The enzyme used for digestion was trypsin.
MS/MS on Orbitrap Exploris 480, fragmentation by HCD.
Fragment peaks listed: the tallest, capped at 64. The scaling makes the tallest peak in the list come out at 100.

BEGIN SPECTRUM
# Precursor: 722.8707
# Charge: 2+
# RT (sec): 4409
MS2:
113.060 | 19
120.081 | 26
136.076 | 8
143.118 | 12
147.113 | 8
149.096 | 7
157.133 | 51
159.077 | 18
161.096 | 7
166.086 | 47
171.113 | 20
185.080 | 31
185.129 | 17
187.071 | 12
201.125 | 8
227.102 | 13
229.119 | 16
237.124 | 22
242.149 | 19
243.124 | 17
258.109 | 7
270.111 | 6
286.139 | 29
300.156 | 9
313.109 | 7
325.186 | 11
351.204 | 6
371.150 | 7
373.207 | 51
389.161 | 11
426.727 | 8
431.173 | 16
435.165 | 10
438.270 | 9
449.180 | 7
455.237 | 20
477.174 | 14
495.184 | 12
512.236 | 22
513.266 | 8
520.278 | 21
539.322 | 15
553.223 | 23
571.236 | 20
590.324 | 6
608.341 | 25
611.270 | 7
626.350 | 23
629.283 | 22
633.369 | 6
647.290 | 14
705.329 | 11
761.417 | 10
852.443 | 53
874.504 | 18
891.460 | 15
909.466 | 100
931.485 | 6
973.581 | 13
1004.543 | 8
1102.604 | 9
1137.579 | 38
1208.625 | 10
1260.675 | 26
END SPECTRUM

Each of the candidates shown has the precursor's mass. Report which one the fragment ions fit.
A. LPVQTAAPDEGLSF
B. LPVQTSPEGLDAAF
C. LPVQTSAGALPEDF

Answer: B

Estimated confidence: 99%
Assigned peaks:
120.081 immonium F
166.086 y1
237.124 y2
258.109 internal DAA
286.139 internal TSP
300.156 internal EGL
325.186 internal PVQ
438.270 b4
512.236 internal PEGLD
513.266 internal PVQTS
539.322 b5
608.341 b6-H2O
626.350 b6
852.443 b8
891.460 b9-H2O
909.466 b9
1004.543 b10-H2O
1137.579 b11
1208.625 b12